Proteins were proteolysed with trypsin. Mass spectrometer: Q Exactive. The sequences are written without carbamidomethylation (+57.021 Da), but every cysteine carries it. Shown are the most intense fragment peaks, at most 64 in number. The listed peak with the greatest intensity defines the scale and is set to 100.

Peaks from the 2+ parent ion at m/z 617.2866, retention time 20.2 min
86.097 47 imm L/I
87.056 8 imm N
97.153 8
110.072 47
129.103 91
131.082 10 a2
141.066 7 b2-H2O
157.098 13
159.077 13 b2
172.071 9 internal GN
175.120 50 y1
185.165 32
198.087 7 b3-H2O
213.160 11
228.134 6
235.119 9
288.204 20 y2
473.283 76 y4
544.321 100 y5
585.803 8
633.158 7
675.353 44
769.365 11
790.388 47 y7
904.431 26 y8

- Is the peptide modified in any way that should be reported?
  No modification to report.

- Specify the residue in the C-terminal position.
  Arginine, symbol R.

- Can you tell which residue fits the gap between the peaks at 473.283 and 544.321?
  The interval measures 71.038 and matches alanine (A), residue mass 71.037.

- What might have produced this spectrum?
  ASGNNDMAGQLR (prob. 0.99)

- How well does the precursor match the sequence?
  The theoretical m/z is 617.2857, which gives an error of +1.5 ppm.